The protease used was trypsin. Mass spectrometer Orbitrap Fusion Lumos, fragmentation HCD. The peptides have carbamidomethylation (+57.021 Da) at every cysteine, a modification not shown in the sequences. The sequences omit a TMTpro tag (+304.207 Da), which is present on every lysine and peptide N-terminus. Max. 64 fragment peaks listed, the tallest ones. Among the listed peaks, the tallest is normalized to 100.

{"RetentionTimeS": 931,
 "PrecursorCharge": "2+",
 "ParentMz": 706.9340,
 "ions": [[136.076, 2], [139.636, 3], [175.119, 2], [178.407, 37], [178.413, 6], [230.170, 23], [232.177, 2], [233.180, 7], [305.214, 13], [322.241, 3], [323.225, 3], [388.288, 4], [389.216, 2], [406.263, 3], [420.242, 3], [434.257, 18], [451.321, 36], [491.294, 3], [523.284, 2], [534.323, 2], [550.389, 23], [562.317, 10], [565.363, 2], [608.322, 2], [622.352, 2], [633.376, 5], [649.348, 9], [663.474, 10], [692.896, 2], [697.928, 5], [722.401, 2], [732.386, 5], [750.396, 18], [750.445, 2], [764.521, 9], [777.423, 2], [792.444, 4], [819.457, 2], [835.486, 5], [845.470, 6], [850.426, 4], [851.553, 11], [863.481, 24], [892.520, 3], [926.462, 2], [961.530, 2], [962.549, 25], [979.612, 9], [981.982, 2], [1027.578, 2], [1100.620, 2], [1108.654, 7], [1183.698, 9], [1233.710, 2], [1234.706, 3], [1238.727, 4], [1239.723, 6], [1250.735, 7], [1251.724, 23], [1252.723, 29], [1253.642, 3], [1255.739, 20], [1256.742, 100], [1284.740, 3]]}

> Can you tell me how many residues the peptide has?
It has 7 residues.

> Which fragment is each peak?
451.321: y1
550.389: y2
663.474: y3
764.521: y4
851.553: y5
979.612: y6
434.257: b1
562.317: b2
649.348: b3
750.396: b4
863.481: b5
962.549: b6
732.386: b4-H2O
845.470: b5-H2O
406.263: a1
534.323: a2
722.401: a4
835.486: a5
697.928: p-H2O^2+
305.214: whole tag

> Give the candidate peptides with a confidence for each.
EQSTIVK (secure, 99%)

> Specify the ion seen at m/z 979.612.
The peak at m/z 979.612 is assigned to y6, which represents the last 6 residues (QSTIVK), charge 1+.

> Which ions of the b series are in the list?
b1, b2, b3, b4, b5 and b6.